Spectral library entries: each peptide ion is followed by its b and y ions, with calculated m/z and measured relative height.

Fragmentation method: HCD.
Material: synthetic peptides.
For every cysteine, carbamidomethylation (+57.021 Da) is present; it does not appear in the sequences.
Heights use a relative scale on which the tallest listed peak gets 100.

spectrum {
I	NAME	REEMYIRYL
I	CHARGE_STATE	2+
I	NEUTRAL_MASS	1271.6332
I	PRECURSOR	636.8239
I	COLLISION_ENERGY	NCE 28
ProductMz  INTENSITY  Ion
132.1019   7          y1
286.1510   9          b2
295.1652   25         y2
415.1936   31         b3
451.2664   6          y3
489.7449   100        b7^2+
546.2341   15         b4
571.2766   20         b8^2+
709.2974   41         b5
727.4138   11         y5
822.3815   29         b6
858.4542   34         y6
987.4968   27         y7
1116.5394  29         y8
}

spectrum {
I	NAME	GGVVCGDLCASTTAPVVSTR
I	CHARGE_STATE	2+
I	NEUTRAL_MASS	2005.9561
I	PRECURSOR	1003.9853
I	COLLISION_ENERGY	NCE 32
ProductMz  INTENSITY  Ion
214.1186   54         b3
313.1870   21         b4
363.1987   30         y3
462.2671   13         y4
473.2177   11         b5
658.3882   84         y6
729.4254   37         y7
830.4730   32         y8
918.3808   9          b9
931.5208   30         y9
989.4179   10         b10
1018.5527  70         y10
1089.5898  87         y11
1249.6205  100        y12
1362.7046  48         y13
1477.7316  21         y14
1534.7529  57         y15
1694.7837  49         y16
}

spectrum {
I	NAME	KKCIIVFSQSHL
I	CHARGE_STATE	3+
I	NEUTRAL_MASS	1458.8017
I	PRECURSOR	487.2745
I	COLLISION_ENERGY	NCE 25
ProductMz  INTENSITY  Ion
129.1022   45         b2^2+
132.1019   17         y1
257.1972   3          b2
265.6596   3          b4^2+
269.1608   13         y2
286.1454   6          y5^2+
322.2016   30         b5^2+
356.1928   13         y3
359.6796   29         y6^2+
371.7358   34         b6^2+
409.2138   12         y7^2+
417.2278   1          b3
445.2701   16         b7^2+
484.2514   14         y4
488.7860   2          b8^2+
530.3119   15         b4
571.2834   76         y5
596.3314   3          b10^2+
643.3960   24         b5
664.8608   4          b11^2+
666.3607   2          y11^2+
718.3519   100        y6
742.4644   18         b6
817.4203   41         y7
889.5328   1          b7
}

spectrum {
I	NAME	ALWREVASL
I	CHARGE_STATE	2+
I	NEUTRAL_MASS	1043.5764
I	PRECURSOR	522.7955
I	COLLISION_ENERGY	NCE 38
ProductMz  INTENSITY  Ion
132.1019   95         y1
185.1284   16         b2
219.1339   100        y2
290.1711   3          y3
527.3089   20         b4
656.3515   70         b5
674.3832   18         y6
755.4199   63         b6
826.4570   65         b7
860.4625   81         y7
913.4890   25         b8
973.5466   5          y8
}

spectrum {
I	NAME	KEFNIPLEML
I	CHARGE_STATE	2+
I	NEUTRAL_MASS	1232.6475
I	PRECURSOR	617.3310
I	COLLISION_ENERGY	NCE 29
ProductMz  INTENSITY  Ion
132.1019   22         y1
258.1448   2          b2
263.1424   38         y2
365.2001   14         b6^2+
392.1850   4          y3
405.2133   2          b3
421.7422   2          b7^2+
486.2635   9          b8^2+
505.2690   2          y4
519.2562   4          b4
551.7837   1          b9^2+
602.3218   44         y5
632.3402   66         b5
715.4059   2          y6
729.3930   4          b6
842.4771   27         b7
971.5197   100        b8
1102.5602  26         b9
}

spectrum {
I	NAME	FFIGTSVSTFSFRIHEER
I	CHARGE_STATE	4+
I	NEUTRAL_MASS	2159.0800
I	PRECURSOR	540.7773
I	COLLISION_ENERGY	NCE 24
ProductMz  INTENSITY  Ion
175.1190   6          y1
295.1441   55         b2
304.1616   2          y2
407.5439   5          y9^3+
408.2282   7          b3
441.2264   7          y10^3+
465.2496   2          b4
470.2371   21         y11^3+
493.7620   7          y7^2+
503.2599   7          y12^3+
532.2706   21         y13^3+
537.2780   25         y8^2+
565.9531   10         y14^3+
584.9603   26         y15^3+
610.8122   28         y9^2+
622.6550   65         y16^3+
653.3293   7          b6
661.3360   32         y10^2+
671.6778   7          y17^3+
704.8521   100        y11^2+
752.3978   2          b7
754.3862   23         y12^2+
797.9023   36         y13^2+
848.4261   12         y14^2+
876.9368   36         y15^2+
}

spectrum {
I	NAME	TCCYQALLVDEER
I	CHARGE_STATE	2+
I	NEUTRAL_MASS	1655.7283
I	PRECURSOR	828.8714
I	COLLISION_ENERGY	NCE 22
ProductMz  INTENSITY  Ion
175.1190   8          y1
262.0856   64         b2
304.1616   11         y2
422.1162   38         b3
433.2041   15         y3
548.2311   96         y4
585.1796   21         b4
647.2995   77         y5
698.3323   23         y11^2+
713.2382   28         b5
760.3835   100        y6
778.3476   18         y12^2+
784.2753   36         b6
873.4677   67         y7
897.3593   42         b7
944.5048   78         y8
1010.4434  31         b8
1072.5634  48         y9
1109.5118  30         b9
1224.5387  4          b10
1235.6266  39         y10
1353.5813  2          b11
1395.6573  61         y11
1482.6239  2          b12
}

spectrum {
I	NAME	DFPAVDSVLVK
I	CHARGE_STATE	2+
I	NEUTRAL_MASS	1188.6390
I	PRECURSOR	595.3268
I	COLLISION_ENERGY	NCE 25
ProductMz  INTENSITY  Ion
147.1128   1          y1
246.1812   1          y2
263.1026   4          b2
359.2653   1          y3
360.1554   1          b3
380.2342   1          y7^2+
431.1925   1          b4
458.3337   1          y4
464.2791   100        y9^2+
530.2609   1          b5
537.8134   1          y10^2+
545.3657   1          y5
645.2878   1          b6
660.3926   3          y6
732.3199   1          b7
759.4611   4          y7
830.4982   4          y8
927.5510   12         y9
944.4724   1          b9
1043.5408  1          b10
}

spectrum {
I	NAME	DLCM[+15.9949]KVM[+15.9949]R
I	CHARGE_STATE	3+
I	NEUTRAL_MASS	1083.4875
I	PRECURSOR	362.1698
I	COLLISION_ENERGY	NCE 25
ProductMz  INTENSITY  Ion
175.1190   5          y1
229.1183   9          b2
275.1625   3          y4^2+
322.1544   7          y2
348.6802   20         y5^2+
421.2228   9          y3
428.6955   100        y6^2+
485.2375   7          y7^2+
549.3177   12         y4
696.3531   1          y5
}

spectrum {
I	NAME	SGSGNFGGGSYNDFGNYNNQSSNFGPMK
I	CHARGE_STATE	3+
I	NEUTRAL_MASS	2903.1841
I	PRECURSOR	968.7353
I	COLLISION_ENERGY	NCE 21
ProductMz  INTENSITY  Ion
147.1128   19         y1
375.2061   36         y3
432.2275   86         y4
550.2256   27         b6
579.2960   28         y5
693.3389   16         y6
693.8090   26         y12^2+
750.8304   14         y13^2+
779.3412   28         y14^2+
780.3709   36         y7
852.8754   25         y15^2+
867.4029   100        y8
995.4615   34         y9
1085.4282  15         b12
1109.5044  25         y10
1200.4552  36         b13
1223.5474  59         y11
1347.5237  30         b14
1518.5880  23         b16
}